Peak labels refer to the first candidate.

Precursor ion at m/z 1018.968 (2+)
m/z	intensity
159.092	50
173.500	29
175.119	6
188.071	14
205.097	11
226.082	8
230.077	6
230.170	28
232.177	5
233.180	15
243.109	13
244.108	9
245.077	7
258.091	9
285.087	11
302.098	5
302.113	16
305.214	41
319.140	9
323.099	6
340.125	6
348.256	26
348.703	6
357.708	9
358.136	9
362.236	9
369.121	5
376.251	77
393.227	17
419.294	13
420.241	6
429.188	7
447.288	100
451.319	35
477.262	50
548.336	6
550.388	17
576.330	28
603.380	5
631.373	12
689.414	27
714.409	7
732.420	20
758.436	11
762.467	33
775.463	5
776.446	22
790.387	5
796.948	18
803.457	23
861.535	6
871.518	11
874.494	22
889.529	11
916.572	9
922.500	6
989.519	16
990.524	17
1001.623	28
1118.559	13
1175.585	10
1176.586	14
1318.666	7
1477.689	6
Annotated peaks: {"447.288": "b2", "376.251": "b1", "159.092": "imm(W)", "305.214": "cleaved tag", "348.256": "a1", "803.457": "b6", "874.494": "b7", "732.420": "b5", "990.524": "b8 iso1", "989.519": "b8", "302.113": "y2-NH3", "1176.586": "b10 iso1", "1118.559": "b9", "419.294": "a2", "631.373": "b4", "205.097": "y1", "1175.585": "b10", "358.136": "DNQ internal", "319.140": "y2", "714.409": "b5-H2O", "429.188": "y3-H2O", "775.463": "a6", "603.380": "a4", "302.098": "DEG internal"}
ID: (+304.21)-AAPSTAADEGWDNQNW
Match probability: 99%
Modified residues: a TMTpro tag on the N-terminus; Chemical formula: C82[13C]7H126N22[15N]2O31; Theoretical neutral mass: 2035.9196 Da; Explained intensity: 49%; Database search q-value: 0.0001; Protein: ADP-ribosylation factor GTPase-activating protein 1 (Arfgap1, Q62848); Residues: 400-415; Species: Rattus norvegicus; Order not fixed by the main ion series: P3-S4, W11-Q14

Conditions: The biological source of the sample is Rattus norvegicus. Recorded for this sample: material: whole brain. Proteolytic enzyme: trypsin. Instrument used: Orbitrap Fusion. Fragmentation used: HCD.